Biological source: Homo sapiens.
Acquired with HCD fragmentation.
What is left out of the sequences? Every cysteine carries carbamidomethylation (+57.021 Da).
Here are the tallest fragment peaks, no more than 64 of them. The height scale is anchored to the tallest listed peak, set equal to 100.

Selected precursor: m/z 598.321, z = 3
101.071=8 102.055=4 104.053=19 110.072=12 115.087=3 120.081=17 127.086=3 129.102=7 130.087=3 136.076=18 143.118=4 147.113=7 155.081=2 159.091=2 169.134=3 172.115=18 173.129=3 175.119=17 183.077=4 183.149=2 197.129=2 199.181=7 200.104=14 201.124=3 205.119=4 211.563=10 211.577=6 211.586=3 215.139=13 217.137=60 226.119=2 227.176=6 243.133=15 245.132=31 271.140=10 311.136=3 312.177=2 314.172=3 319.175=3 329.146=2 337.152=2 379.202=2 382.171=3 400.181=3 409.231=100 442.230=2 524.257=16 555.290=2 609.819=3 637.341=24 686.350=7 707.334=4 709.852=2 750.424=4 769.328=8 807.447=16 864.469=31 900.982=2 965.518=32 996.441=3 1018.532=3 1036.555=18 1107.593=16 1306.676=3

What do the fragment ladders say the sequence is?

In neutral form, the 3+ precursor at m/z 598.321 has a mass of 1791.941 Da.

Beginning at water plus a proton (19.018), read the y ions from the C-terminus:
y1 175.119: +156.101 = R
y2 312.177: +137.058 = H
y3 409.231: +97.054 = P
y4 524.257: +115.026 = D
y5 637.341: +113.084 = L/I
y6 750.424: +113.083 = L/I
y7 807.447: +57.023 = G
y8 864.469: +57.022 = G
y9 965.518: +101.049 = T
y10 1036.555: +71.037 = A
y11 1107.593: +71.038 = A
y13 1306.676: +199.083 = maybe A + Q; order not shown
From the last y ion up to MH+: 486.27 = a gap of unknown composition

b ions in order from the N-terminus, measured from a proton (1.007):
b2 245.132: +244.125 = maybe F + P, or L/I + M; order not shown
b? 686.350: +441.218 = a gap of unknown composition

b 245.132 plus y 1306.676 differs from the neutral mass plus two protons by 242.15 = maybe K + N; order not shown

The steps fix [244.125][242.15][199.083]AATGGLLDPHR, where a mass stands for residues that they leave open. I and L are not distinguished.

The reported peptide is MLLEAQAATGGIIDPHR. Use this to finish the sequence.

Gap 244.125 -> ML (244.125)
Gap 242.15 -> LE (242.127)
Gap 199.083 -> AQ (199.096)
Whole peptide: calculated 1791.930 Da, measured 1791.941.

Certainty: 0.99
Ion assignments: imm. Q = 101.071 | imm. E = 102.055 | imm. M = 104.053 | imm. H = 110.072 | y1 = 175.119 | LL-28 internal = 199.181 | AQ internal = 200.104 | y3^2 = 205.119 | LE-28 internal = 215.139 | a2 = 217.137 | LL internal = 227.176 | LE internal = 243.133 | b2 = 245.132 | AQA internal = 271.140 | EAQ-18 internal = 311.136 | y2 = 312.177 | LEA internal = 314.172 | y5^2 = 319.175 | EAQ internal = 329.146 | EAQA internal = 400.181 | y3 = 409.231 | LEAQ internal = 442.230 | y4 = 524.257 | y12-17^2 = 609.819 | y5 = 637.341 | b6 = 686.350 | y14-17^2 = 709.852 | y6 = 750.424 | y7 = 807.447 | y8 = 864.469 | y9 = 965.518 | y10 = 1036.555 | y11 = 1107.593 | y13 = 1306.676